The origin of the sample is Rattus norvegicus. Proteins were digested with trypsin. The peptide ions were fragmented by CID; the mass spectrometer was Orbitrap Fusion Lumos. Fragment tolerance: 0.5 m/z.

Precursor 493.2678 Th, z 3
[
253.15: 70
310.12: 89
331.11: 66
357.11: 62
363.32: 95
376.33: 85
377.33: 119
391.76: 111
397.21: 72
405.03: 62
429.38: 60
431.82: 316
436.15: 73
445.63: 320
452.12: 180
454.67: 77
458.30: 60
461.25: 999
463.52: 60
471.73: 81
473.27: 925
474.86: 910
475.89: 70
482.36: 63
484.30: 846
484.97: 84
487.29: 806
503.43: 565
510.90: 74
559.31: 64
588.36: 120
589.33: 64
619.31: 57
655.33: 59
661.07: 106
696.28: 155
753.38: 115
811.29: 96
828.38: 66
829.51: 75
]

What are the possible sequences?
[TMT6plex]-SQGGHGHDPK[TMT6plex]
Conf.: 99%

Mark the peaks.
363.32 y4²⁺
376.33 y1
377.33 b6²⁺
391.76 y5²⁺
445.63 b7²⁺
473.27 y2
484.30 b3-H2O
487.29 p-H2O³⁺
503.43 b8²⁺
559.31 b4
588.36 y3
696.28 b5
753.38 b6

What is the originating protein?
Latent-transforming growth factor beta-binding protein 2 (Ltbp2, O35806), residues 370 to 379.

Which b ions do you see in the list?
b4, b5, b6, b7 and b8.